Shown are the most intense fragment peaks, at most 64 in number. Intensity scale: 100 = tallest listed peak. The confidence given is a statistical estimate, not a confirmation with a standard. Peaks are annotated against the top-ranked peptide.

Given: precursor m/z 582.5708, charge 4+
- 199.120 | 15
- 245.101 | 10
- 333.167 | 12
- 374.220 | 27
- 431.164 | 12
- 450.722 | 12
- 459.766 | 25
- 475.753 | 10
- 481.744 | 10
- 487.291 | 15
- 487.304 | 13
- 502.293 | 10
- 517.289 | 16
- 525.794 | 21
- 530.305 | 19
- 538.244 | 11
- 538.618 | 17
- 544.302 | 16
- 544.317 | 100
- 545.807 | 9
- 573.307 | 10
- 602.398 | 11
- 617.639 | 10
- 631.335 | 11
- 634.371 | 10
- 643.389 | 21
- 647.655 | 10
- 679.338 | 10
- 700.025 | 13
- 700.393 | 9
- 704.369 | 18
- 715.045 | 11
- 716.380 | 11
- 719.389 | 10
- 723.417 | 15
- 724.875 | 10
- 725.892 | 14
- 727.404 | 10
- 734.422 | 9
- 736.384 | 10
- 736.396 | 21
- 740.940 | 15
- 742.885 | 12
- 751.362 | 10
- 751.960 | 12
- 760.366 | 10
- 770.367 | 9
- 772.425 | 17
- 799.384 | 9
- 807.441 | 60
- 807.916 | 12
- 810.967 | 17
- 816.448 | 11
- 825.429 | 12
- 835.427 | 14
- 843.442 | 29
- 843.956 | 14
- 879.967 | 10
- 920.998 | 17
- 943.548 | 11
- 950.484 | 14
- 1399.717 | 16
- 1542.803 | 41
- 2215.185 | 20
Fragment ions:
mz,ion
374.220,y3
487.304,y4
544.317,y5
643.389,y6
715.045,y21^3
736.396,b14^2
1542.803,b15
807.441,b16^2
538.618,b16^3
920.998,b19^2
Likeliest peptide: IAM[Oxidation]GAFDKTRPPVAAAAVGLAQR, high
PTMs: oxidation on M3
Chemical formula: C102H171N31O29S
Bond coverage: 8 of 22
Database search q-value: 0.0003
Protein: Medium-chain specific acyl-CoA dehydrogenase, mitochondrial (ACADM, Q3SZB4)
Neutral mass: 2326.254 Da

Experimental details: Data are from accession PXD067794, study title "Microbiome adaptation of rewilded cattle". The biological source of the sample is Bos taurus. Cleaved with trypsin. Recorded on timsTOF Pro.